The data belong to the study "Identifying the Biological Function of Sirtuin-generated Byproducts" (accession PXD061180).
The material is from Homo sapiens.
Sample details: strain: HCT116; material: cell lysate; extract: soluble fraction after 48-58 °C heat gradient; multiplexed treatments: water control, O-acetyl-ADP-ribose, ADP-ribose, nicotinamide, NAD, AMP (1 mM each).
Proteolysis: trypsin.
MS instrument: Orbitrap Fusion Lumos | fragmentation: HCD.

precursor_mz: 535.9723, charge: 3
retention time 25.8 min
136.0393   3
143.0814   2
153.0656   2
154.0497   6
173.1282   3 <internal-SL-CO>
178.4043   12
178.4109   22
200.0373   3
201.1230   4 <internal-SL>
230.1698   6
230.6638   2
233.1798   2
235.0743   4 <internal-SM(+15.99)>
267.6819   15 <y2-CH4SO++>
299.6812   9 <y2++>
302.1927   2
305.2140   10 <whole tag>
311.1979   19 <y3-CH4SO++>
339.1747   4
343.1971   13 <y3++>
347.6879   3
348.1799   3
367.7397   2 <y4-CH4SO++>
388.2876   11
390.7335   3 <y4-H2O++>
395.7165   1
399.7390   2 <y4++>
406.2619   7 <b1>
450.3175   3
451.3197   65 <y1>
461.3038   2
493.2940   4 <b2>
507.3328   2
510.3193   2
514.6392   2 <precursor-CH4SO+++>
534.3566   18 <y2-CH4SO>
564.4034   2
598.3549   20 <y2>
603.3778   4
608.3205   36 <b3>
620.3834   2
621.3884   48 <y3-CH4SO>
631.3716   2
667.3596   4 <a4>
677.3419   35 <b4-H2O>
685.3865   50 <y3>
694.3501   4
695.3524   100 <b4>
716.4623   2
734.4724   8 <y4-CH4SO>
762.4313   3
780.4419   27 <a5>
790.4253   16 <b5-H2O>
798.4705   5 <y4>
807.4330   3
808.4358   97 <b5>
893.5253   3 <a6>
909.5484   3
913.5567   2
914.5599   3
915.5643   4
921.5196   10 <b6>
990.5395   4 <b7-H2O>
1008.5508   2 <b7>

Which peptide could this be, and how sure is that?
{"(+304.21)-TSDSLLSM(+15.99)K(+304.21)": "near certain"}